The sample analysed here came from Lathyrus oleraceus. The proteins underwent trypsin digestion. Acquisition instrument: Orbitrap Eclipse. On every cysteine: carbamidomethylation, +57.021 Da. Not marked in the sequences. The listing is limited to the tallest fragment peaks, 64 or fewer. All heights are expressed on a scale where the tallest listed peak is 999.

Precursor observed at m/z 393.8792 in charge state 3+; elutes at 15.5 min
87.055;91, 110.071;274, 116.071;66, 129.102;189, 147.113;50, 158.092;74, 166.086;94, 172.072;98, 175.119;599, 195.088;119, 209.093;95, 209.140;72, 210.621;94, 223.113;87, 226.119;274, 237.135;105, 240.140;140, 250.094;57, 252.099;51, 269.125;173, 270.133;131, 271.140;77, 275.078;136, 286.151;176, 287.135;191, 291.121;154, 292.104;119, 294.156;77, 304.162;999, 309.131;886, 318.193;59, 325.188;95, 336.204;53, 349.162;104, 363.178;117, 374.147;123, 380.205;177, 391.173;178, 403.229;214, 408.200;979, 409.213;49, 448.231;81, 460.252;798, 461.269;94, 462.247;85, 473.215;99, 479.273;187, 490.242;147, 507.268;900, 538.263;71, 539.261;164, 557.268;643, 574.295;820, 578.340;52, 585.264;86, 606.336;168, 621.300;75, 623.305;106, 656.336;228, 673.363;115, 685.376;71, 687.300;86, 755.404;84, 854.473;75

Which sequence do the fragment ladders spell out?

The precursor, m/z 393.8792 with charge state 3+, has neutral mass 1178.616 Da.

Reading from the C-terminal end, the y series starts at water plus a proton (19.018):
y1 175.119: +156.101 = R
y2 304.162: +129.043 = E
y3 403.229: +99.067 = V
y4 460.252: +57.023 = G
y5 574.295: +114.043 = N
y6 673.363: +99.068 = V
The last y ion falls 506.26 short of MH+, which corresponds to an unresolved gap

b series, read from the N-terminus, beginning at a proton (1.007):
b2 172.072: +171.065 = a gap that may be G + N (this step gives no order)
b3 309.131: +137.059 = H
b4 408.200: +99.069 = V
b5 507.268: +99.068 = V
b6 606.336: +99.068 = V

Partial sequence: [171.065]HVVVNGVER.

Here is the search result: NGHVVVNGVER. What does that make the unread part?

- NG: calculated 171.064, observed 171.065
The peptide's calculated mass is 1178.616 Da.

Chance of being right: 99%
Explained peaks:
mz,ion
87.055,a1
110.071,H immonium
158.092,y1-NH3
172.072,b2
175.119,y1
195.088,internal GH
209.140,internal HV-CO
237.135,internal HV
271.140,internal VNG
286.151,y2-H2O
287.135,y2-NH3
291.121,b3-H2O
292.104,b3-NH3
294.156,internal GHV
304.162,y2
309.131,b3
336.204,internal HVV
380.205,a4
391.173,b4-NH3
403.229,y3
408.200,b4
460.252,y4
479.273,a5
490.242,b5-NH3
507.268,b5
557.268,y5-NH3
574.295,y5
578.340,a6
606.336,b6
656.336,y6-NH3
673.363,y6
755.404,y7-NH3
854.473,y8-NH3